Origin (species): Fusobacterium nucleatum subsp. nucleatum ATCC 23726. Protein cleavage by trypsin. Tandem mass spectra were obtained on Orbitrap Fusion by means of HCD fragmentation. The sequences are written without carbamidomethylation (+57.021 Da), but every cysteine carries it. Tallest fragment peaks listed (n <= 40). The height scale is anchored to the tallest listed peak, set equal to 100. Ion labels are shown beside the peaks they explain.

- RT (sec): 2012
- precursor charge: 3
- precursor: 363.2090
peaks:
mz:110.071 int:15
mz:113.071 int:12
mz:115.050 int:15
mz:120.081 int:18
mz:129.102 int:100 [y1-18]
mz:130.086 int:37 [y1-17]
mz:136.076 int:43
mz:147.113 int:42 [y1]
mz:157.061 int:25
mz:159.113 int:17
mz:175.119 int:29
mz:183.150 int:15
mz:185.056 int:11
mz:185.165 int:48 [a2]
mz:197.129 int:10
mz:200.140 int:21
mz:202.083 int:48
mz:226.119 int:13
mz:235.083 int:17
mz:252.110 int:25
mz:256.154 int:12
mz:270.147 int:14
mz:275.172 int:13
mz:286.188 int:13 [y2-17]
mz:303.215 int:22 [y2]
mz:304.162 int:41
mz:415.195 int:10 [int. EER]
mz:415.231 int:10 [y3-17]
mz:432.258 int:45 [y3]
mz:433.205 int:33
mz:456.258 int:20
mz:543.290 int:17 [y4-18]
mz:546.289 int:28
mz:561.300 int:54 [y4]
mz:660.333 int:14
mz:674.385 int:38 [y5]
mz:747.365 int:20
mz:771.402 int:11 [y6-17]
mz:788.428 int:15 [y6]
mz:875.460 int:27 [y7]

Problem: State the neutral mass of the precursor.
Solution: 1086.605 Da, the result of (m/z minus 1.00728) times 3.

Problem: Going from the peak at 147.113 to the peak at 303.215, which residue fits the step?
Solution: With a residue mass of 156.101, arginine (R) matches the gap of 156.102.

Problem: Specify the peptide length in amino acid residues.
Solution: Residue count: 9.

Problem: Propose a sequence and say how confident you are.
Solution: IVSNLEERK (prob. 99%)

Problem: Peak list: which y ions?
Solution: y1, y2, y3, y4, y5, y6 and y7.

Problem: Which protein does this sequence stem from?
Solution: Segregation and condensation protein B (scpB, D5RDX4), residues 117 to 125.

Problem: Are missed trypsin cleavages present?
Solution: The chain stayed uncut after R8, which makes 1.